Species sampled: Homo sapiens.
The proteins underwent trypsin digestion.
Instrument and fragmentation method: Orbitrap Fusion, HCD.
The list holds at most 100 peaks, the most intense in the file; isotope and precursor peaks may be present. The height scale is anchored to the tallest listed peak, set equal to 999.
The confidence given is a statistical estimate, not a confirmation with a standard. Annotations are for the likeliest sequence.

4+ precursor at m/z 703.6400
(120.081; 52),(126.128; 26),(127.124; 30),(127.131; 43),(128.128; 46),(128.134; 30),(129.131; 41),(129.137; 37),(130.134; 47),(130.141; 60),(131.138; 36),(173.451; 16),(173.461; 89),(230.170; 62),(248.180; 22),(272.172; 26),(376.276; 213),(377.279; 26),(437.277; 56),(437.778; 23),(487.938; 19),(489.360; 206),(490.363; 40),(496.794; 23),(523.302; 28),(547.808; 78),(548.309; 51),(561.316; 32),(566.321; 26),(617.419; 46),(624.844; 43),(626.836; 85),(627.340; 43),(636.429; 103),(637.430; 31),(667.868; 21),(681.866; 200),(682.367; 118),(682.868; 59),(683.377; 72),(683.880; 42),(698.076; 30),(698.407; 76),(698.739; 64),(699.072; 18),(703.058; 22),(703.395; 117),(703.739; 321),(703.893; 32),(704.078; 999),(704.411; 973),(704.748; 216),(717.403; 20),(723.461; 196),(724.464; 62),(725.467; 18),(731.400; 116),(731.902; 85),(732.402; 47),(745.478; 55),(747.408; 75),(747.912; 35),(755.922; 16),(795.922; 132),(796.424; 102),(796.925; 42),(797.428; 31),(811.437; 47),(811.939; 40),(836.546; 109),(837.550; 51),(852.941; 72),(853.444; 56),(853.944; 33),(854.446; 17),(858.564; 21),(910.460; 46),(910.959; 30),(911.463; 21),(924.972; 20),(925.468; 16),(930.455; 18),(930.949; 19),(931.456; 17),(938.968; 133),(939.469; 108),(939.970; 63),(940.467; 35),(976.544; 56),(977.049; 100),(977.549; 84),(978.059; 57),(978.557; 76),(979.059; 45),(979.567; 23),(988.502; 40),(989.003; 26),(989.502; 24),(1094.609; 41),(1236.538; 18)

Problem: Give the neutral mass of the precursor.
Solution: The neutral mass is 2810.531 Da, from (m/z − 1.00728) × 4.

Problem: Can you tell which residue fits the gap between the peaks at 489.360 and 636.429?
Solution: The residue matching the gap of 147.069 is phenylalanine (F), residue mass 147.068.

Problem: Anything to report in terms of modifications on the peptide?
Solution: Yes, this peptide carries a TMT 6/10/11-plex tag on the N-terminus, a TMT 6/10/11-plex tag on K1, carbamidomethylation on C4, deamidation on N12 and a TMT 6/10/11-plex tag on K19.

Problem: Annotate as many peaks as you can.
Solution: 120.081: Imm-F | 126.128: tag reporter | 127.124: tag reporter | 127.131: tag reporter | 128.128: tag reporter | 128.134: tag reporter | 129.131: tag reporter | 129.137: tag reporter | 130.134: tag reporter | 130.141: tag reporter | 131.138: tag reporter | 230.170: cleaved tag | 376.276: y1 | 377.279: y1 isotope | 489.360: y2 | 490.363: y2 isotope | 547.808: b5++ | 548.309: b5++ isotope | 624.844: b7++ | 636.429: y3 | 637.430: y3 isotope | 681.866: b8++ | 682.367: b8++ isotope | 682.868: b8++ 2nd isotope | 723.461: y4 | 724.464: y4 isotope | 725.467: y4 2nd isotope | 731.400: b9++ | 731.902: b9++ isotope | 732.402: b9++ 2nd isotope | 795.922: b10++ | 796.424: b10++ isotope | 796.925: b10++ 2nd isotope | 797.428: b10++ 3rd isotope | 836.546: y5 | 837.550: y5 isotope | 852.941: b11++ | 853.444: b11++ isotope | 853.944: b11++ 2nd isotope | 854.446: b11++ 3rd isotope | 910.460: b12++ | 910.959: b12++ isotope | 911.463: b12++ 2nd isotope | 930.455: b13-NH3++ | 930.949: b13-NH3++ isotope | 931.456: b13-NH3++ 2nd isotope | 938.968: b13++ | 939.469: b13++ isotope | 939.970: b13++ 2nd isotope | 940.467: b13++ 3rd isotope | 988.502: b14++ | 989.003: b14++ isotope | 989.502: b14++ 2nd isotope | 1094.609: b5

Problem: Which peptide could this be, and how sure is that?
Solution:
* (+229.16)-K(+229.16)AFC(+57.02)EPGNVENN(+0.98)GVLSFIK(+229.16)	very strong

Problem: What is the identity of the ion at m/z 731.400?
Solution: m/z 731.400 is labelled b9++, which refers to the first 9 residues (KAFCEPGNV), charge 2+.

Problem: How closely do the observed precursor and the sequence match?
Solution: Since the calculated m/z is 703.6384, the error works out to +2.3 ppm.

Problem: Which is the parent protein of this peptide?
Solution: Tyrosine--tRNA ligase, cytoplasmic (YARS1, P54577), residues 247 to 265.